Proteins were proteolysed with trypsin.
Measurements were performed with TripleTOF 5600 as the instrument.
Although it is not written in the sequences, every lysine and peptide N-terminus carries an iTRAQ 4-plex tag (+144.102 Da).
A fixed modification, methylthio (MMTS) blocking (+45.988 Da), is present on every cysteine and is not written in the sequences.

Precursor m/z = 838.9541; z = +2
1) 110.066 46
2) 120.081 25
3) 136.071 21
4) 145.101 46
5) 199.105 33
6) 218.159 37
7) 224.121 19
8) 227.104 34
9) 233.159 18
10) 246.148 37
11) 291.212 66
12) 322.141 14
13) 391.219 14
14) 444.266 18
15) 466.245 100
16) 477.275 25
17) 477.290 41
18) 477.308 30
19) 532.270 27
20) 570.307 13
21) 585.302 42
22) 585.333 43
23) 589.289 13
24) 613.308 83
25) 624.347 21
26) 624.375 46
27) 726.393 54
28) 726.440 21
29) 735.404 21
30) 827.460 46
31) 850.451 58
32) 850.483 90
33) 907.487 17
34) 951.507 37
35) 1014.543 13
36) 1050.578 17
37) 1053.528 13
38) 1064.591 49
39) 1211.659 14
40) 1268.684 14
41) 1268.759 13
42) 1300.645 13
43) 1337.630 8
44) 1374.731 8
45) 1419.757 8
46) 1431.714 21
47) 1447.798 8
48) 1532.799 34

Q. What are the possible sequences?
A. TYGFLTPEFWK
Estimated confidence: 0.99

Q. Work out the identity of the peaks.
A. imm. F = 120.081, a(1) = 218.159, int PE = 227.104, y(1) = 291.212, b(3) = 466.245, y(2) = 477.290, b(4) = 613.308, y(3) = 624.375, b(5) = 726.393, y(4)-H2O = 735.404, y(5) = 850.451, y(6) = 951.507, b(8) = 1053.528, y(7) = 1064.591, y(8) = 1211.659, y(9) = 1268.684

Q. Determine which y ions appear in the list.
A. y1, y2, y3, y5, y6, y7, y8 and y9.

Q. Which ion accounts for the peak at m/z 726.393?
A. m/z 726.393: b(5), the first 5 residues (TYGFL), charge 1+.

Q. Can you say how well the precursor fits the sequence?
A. Using the theoretical m/z of 838.9500, one obtains an error of +4.9 ppm.